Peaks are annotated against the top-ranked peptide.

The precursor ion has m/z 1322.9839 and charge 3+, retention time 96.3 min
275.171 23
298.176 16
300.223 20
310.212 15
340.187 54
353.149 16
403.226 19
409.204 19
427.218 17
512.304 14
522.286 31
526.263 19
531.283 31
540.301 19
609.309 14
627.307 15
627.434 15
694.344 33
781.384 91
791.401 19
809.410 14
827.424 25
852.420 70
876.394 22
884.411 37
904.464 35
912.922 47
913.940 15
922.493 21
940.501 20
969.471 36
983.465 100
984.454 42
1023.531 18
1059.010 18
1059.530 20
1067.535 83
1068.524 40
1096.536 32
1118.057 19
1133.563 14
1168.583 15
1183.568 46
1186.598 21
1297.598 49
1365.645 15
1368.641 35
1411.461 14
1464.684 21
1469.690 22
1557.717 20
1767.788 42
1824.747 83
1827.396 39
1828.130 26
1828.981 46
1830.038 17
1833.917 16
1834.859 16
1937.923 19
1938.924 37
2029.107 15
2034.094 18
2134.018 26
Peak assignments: 275.17 [y2], 298.18 [b3], 310.21 [int. PVL], 403.23 [y3], 409.20 [b4-H2O], 427.22 [b4], 512.30 [a5], 522.29 [b5-H2O], 526.26 [int. PEIW], 531.28 [y4], 540.30 [b5], 627.31 [int. PEIWT], 694.34 [y5], 781.38 [y6], 809.41 [b7-H2O], 827.42 [b7], 852.42 [y7], 884.41 [y16²⁺], 912.92 [y17²⁺], 922.49 [b8-H2O], 940.50 [b8], 969.47 [y18²⁺], 983.47 [y8], 1023.53 [b9-H2O], 1059.01 [y20-NH3²⁺], 1067.54 [y20²⁺], 1096.54 [y9], 1118.06 [y21²⁺], 1183.57 [y10], 1186.60 [b10-H2O], 1297.60 [y11], 1368.64 [y12], 1469.69 [y13], 1557.72 [b13-NH3], 1767.79 [y16], 1833.92 [b16], 1937.92 [y18], 1938.92 [y18+i], 2134.02 [y20]
Matches:
* SLPEIWTLTYQQNSATPVLGPNSTANSIMASYQQQK - 0.99
Modifications: none; Share of listed intensity explained: 65%; Backbone bonds with an ion: 22 of 35; Protein: Elongator complex protein 1 (ELP1, O95163); Protein's organism: Homo sapiens; Precursor neutral mass: 3965.930 Da; Order taken from the database: S1-P3, W6-T7, T9-A15, P17-V18, P21-S23, Q35-K36

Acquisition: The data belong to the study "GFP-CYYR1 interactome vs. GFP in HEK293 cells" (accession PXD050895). The sample under study is from Homo sapiens. Recorded for this sample: strain: HEK293; material: cell lysate; extract: GFP-Trap affinity pull-down. Proteolytic enzyme: trypsin. Instrument: Q Exactive HF-X (fragmentation by HCD).